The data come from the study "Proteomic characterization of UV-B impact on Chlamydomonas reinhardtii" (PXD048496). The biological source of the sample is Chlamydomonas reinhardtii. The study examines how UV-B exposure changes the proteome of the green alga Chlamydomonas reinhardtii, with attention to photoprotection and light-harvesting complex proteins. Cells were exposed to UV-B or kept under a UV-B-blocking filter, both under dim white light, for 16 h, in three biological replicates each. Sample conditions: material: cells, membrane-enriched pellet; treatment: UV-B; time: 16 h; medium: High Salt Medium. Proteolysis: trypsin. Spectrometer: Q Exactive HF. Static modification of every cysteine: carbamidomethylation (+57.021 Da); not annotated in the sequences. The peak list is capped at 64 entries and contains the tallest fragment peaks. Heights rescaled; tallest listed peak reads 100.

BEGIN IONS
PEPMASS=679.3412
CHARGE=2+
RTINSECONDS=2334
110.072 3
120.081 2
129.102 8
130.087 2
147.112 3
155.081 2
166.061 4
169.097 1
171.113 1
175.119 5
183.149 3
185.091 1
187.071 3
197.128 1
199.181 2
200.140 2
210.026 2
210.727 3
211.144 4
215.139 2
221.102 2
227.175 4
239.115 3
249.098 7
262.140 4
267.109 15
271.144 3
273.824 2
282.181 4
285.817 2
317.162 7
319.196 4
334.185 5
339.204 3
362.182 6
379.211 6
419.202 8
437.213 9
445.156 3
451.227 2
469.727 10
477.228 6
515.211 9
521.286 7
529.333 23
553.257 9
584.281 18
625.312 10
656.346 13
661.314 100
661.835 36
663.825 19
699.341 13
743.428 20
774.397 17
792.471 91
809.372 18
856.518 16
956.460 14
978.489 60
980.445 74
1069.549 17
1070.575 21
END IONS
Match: [Formyl]-HTLGFLPSTNDK [very likely]
Modifications: formylation on the N-terminus; Formula: C60H92N16O20; Monoisotopic mass: 1356.6674 Da; Error: +0.3 ppm; Intensity explained: 37%; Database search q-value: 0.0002; Source protein: Succinate dehydrogenase [ubiquinone] flavoprotein subunit, mitochondrial (CHLRE_14g619133v5, A8HP06); Residues: 597-608; Observed mass: 1356.668 Da; Order not shown by the fragments: P7-S8, T9-N10
Marked peaks:
147.112 y_1
262.140 y_2
477.228 y_4
661.314 y_6
774.397 y_7
978.489 y_9
166.061 b_1
267.109 b_2
437.213 b_4
584.281 b_5
129.102 y_1-H2O
130.087 y_1-NH3
249.098 b_2-H2O
362.182 b_3-H2O
419.202 b_4-H2O
239.115 a_2
515.211 internal PSTND
110.072 imm. H
120.081 imm. F